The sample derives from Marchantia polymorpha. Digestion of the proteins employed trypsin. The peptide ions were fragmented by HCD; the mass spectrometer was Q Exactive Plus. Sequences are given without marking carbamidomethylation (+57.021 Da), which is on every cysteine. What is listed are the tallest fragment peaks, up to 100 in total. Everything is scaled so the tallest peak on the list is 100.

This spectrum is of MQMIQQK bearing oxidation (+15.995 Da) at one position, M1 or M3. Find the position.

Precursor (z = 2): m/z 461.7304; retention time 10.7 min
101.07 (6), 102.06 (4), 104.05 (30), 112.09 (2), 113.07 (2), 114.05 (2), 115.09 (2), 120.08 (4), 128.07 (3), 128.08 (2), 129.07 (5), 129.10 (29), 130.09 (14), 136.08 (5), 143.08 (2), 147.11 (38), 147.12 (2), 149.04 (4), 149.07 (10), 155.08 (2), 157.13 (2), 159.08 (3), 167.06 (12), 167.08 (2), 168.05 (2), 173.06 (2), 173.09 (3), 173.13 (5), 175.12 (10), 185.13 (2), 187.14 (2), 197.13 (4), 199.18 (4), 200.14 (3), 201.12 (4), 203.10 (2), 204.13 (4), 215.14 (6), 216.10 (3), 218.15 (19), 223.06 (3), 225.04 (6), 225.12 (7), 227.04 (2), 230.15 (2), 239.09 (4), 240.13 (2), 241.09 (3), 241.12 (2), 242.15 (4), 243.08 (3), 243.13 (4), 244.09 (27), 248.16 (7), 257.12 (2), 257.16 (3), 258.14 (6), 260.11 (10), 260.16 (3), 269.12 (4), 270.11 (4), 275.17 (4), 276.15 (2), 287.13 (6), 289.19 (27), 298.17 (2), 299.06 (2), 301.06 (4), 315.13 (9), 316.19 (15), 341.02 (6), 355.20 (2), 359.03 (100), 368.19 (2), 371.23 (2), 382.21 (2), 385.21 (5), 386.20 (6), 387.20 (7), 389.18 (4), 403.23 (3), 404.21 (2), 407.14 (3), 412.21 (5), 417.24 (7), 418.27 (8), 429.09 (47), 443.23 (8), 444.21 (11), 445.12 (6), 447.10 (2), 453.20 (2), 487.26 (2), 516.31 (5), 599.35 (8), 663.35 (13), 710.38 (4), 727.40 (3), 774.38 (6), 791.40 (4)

Answer: M3 (MQM[Oxidation]IQQK). The evidence from b2+ at 260.11, y5+ at 663.35 and y6+ at 791.40 fits M3 and not M1.

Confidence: 90%
Fragment annotation:
* 101.07 = imm(Q)
* 104.05 = imm(M)
* 129.10 = y1-H2O+
* 130.09 = y1-NH3+
* 147.11 = y1+
* 243.08 = b2-NH3+
* 257.16 = y2-H2O+
* 258.14 = y2-NH3+
* 260.11 = b2+
* 275.17 = y2+
* 386.20 = y3-NH3+
* 389.18 = internal-QM[Oxidation]I
* 403.23 = y3+
* 407.14 = b3+
* 516.31 = y4+
* 599.35 = y5-CH4SO+
* 663.35 = y5+
* 727.40 = y6-CH4SO+
* 774.38 = y6-NH3+
* 791.40 = y6+